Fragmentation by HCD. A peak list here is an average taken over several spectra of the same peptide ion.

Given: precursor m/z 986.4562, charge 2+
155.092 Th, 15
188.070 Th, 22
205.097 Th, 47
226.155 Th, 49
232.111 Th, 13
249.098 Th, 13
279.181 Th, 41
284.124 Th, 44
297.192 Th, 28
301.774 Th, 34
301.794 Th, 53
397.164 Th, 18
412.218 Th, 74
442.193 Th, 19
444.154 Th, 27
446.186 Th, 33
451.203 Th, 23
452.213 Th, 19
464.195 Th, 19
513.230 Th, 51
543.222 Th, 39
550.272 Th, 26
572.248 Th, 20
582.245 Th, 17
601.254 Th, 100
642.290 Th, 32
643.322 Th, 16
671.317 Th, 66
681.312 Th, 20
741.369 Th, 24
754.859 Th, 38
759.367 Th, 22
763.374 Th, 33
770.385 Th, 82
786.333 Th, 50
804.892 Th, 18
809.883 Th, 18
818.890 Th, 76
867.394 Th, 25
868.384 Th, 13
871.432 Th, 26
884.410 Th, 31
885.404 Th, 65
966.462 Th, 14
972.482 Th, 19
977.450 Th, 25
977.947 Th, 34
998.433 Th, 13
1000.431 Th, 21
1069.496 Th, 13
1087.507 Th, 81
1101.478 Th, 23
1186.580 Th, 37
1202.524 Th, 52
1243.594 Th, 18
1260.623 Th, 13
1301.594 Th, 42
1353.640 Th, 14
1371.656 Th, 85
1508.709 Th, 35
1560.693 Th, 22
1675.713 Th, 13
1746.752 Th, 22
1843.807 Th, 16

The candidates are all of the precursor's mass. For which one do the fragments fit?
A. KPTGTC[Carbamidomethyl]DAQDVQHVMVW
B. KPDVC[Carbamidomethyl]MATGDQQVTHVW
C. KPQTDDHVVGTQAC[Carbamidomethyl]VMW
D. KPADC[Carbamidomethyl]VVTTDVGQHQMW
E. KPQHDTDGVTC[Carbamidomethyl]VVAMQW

D
Matched b and y ions by option: 7 for A, 7 for B, 7 for C, 29 for D and 9 for E.

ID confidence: very high, 99%
Peak annotations: 205.097 is y1; 464.195 is y3; 601.254 is y4; 786.333 is y6; 885.404 is y7; 1000.431 is y8; 1101.478 is y9; 1202.524 is y10; 1301.594 is y11; 1560.693 is y13; 1675.713 is y14; 1746.752 is y15; 1843.807 is y16; 226.155 is b2; 297.192 is b3; 412.218 is b4; 572.248 is b5; 671.317 is b6; 770.385 is b7; 871.432 is b8; 972.482 is b9; 1087.507 is b10; 1186.580 is b11; 1243.594 is b12; 1371.656 is b13; 1508.709 is b14; 754.859 is b14²⁺; 818.890 is b15²⁺; 884.410 is b16²⁺; 446.186 is y3-H2O; 642.290 is y11-H2O²⁺; 279.181 is b3-H2O; 1069.496 is b10-H2O; 1353.640 is b13-H2O; 809.883 is b15-H2O²⁺; 643.322 is a6; 977.450 is p-H2O²⁺; 977.947 is p-NH3²⁺; 284.124 is internal-PAD; 397.164 is internal-HQM; 444.154 is internal-PADC[Carbamidomethyl]; 451.203 is internal-GQHQ; 543.222 is internal-PADC[Carbamidomethyl]V